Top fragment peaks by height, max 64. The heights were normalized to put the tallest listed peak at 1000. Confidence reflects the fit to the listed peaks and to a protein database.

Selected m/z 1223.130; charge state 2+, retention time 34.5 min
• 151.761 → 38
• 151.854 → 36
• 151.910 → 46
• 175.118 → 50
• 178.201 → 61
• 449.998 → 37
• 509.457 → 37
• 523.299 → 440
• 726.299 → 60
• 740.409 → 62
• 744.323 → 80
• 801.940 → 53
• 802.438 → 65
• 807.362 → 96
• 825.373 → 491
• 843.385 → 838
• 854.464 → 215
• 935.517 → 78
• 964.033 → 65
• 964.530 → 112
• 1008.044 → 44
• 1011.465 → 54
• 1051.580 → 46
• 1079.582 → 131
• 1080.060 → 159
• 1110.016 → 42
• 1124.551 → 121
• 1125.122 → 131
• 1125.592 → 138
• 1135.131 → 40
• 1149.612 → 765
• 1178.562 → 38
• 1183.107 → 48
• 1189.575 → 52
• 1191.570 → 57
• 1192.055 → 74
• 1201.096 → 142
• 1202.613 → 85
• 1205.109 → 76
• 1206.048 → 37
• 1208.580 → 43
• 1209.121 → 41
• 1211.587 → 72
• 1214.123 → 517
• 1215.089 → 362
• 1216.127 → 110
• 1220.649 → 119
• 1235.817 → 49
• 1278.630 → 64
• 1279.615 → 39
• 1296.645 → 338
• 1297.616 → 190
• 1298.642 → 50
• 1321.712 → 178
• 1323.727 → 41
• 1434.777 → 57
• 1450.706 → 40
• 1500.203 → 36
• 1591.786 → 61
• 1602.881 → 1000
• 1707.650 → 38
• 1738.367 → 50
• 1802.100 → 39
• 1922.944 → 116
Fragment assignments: [(175.12, "y1"), (523.30, "y5"), (854.46, "y8"), (1149.61, "y11"), (1220.65, "y12"), (1321.71, "y13"), (1434.78, "y14"), (1602.88, "y16"), (801.94, "y16^2+"), (935.52, "y19^2+"), (964.03, "y20^2+"), (1079.58, "y23^2+"), (744.32, "b9"), (843.39, "b10"), (1011.47, "b12"), (1124.55, "b13"), (1296.65, "b15"), (1591.79, "b18"), (1922.94, "b21"), (726.30, "b9-H2O"), (825.37, "b10-H2O"), (1278.63, "b15-H2O"), (1214.12, "precursor-H2O^2+"), (802.44, "y16^2+ isotope"), (964.53, "y20^2+ isotope")]
Leading candidate: GTEGSSGPAVPAITAPPTPPHPPGPR
Assignment confidence: 90%
PTMs: none; Elemental formula: C108H169N31O34; Theoretical neutral mass: 2444.2448 Da; Matched intensity: 68%; Residues whose order the peaks leave open: G1-E3, G4-S6, P8-A9, P11-A12, P16-T18, P19-H21, P22-P25

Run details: Recorded for this sample: run type: standard. The technique used to fragment the peptides was HCD. These are synthetic peptides, not a digest.